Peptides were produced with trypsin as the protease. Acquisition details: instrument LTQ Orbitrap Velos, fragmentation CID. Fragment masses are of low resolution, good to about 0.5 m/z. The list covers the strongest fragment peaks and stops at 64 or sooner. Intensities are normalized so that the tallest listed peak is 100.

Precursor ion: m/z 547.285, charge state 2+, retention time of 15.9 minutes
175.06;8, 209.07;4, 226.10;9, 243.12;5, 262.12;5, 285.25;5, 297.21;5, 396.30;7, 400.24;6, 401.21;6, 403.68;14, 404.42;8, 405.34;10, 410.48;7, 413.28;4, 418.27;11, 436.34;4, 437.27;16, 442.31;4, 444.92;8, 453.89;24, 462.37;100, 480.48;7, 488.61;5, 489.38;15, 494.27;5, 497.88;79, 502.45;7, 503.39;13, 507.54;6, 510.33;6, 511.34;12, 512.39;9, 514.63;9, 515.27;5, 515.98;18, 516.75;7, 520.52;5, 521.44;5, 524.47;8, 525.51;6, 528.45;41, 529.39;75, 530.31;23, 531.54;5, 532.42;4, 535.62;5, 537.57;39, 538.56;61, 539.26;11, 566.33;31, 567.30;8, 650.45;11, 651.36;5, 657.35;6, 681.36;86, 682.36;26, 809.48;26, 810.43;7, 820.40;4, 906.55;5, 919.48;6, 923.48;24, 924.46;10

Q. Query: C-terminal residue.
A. R = arginine.

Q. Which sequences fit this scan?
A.
- VANKDEYVR, probability 99%

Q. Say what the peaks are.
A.
175.06	y1
285.25	b3
396.30	b4-NH3
405.34	y6(2+)
413.28	b4
437.27	y3
462.37	y7(2+)
497.88	y8(2+)
510.33	b5-H2O
511.34	b5-NH3
528.45	b5
538.56	precursor-H2O(2+)
539.26	precursor-NH3(2+)
566.33	y4
567.30	y4 iso1
657.35	b6
681.36	y5
682.36	y5 iso1
809.48	y6
810.43	y6 iso1
820.40	b7
906.55	y7-NH3
919.48	b8
923.48	y7
924.46	y7 iso1